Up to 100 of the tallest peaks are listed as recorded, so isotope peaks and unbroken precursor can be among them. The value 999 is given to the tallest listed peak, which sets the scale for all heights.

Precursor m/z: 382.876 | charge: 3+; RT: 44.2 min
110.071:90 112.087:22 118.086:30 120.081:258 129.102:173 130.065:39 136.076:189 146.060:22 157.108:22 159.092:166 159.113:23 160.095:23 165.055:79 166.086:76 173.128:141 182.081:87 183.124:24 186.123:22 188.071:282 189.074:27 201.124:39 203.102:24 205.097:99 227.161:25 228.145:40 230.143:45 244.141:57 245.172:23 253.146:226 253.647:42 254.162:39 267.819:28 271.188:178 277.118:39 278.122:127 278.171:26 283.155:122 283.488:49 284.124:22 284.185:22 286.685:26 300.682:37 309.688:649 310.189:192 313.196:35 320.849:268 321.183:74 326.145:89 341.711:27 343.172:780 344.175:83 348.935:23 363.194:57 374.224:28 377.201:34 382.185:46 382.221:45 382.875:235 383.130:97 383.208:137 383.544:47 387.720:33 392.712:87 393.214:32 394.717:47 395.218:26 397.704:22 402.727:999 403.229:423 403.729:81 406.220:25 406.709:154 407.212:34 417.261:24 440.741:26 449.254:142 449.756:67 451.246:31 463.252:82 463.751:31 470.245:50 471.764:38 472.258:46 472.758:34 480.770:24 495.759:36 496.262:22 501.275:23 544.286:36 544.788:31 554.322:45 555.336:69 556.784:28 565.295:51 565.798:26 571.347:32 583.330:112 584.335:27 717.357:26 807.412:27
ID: RADSRRSLW - 99%
Calculated monoisotopic mass: 1145.6054 Da
Share of listed intensity explained: 41%
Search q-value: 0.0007
Source protein: T-cell surface glycoprotein CD4 (CD4, P01730)
Location: 79-87
Species: Homo sapiens
Neutral mass: 1145.606 Da
Order not fixed by the main ion series: S4-L8
Annotated peaks:
205.097	y_1+
402.727	y_6++
495.759	y_8++
228.145	b_2+
343.172	b_3+
471.764	b_8++
544.286	y_4-NH3+
326.145	b_3-NH3+
363.194	b_6-NH3++
406.220	b_7-H2O++
406.709	b_7-NH3++
463.252	b_8-NH3++
377.201	parent-NH3+++
382.875	parent+++
112.087	immonium R-NH3
159.092	immonium W
160.095	immonium W 13C
344.175	b_3+ 13C
383.208	parent+++ 13C
383.544	parent+++ 13C2
403.229	y_6++ 13C
403.729	y_6++ 13C2
407.212	b_7-NH3++ 13C
463.751	b_8-NH3++ 13C
496.262	y_8++ 13C

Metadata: The sample analysed here came from Homo sapiens. Sample conditions: extract: HLA-I bound peptides (immunoprecipitation). Proteolytic digestion was not part of the sample preparation. The spectra come from Orbitrap Fusion Lumos, and fragmentation was by HCD.